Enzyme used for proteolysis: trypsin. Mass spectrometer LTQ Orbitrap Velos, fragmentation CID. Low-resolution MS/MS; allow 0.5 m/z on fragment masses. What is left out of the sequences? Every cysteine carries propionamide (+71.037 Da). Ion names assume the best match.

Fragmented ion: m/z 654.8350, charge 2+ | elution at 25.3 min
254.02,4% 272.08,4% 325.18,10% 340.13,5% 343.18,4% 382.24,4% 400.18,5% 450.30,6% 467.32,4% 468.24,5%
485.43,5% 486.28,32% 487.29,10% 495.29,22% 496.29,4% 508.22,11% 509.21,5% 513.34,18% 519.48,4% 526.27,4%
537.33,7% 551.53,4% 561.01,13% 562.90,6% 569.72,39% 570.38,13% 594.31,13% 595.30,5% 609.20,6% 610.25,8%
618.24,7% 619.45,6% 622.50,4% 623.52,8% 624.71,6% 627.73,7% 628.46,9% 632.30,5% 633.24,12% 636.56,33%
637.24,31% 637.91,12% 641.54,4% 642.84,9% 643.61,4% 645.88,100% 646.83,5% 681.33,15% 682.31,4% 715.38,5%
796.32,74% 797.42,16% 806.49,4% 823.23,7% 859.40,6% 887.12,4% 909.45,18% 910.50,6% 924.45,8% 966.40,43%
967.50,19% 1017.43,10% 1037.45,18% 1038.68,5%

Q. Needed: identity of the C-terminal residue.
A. Lysine (K).

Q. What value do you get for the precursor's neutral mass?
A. 1307.655 Da; that is (m/z − 1.00728) times 2.

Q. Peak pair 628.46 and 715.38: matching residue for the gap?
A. The two peaks differ by 86.92; this matches serine (S), residue mass 87.03.

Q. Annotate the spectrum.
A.
450.30 y4
537.33 y5
594.31 y6
681.33 y7
796.32 y8
909.45 y9
966.40 y10
1037.45 y11
569.72 y12^2
272.08 b3
343.18 b4
400.18 b5
513.34 b6
628.46 b7
715.38 b8
859.40 b10
561.01 y12-18^2
325.18 b4-18
382.24 b5-18
495.29 b6-18
610.25 b7-18
645.88 precursor-18^2
595.30 y6 isotope
682.31 y7 isotope
797.42 y8 isotope
910.50 y9 isotope
967.50 y10 isotope

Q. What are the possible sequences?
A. GLTAGIDSGSTTTK (confidence 99%)

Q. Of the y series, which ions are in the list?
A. y4, y5, y6, y7, y8, y9, y10, y11 and y12.

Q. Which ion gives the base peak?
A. That peak, m/z 645.88, is precursor-18^2: the whole peptide after loss of water.

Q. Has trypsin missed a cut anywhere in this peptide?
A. Count: 0.

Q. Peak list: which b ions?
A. b3, b4, b5, b6, b7, b8 and b10.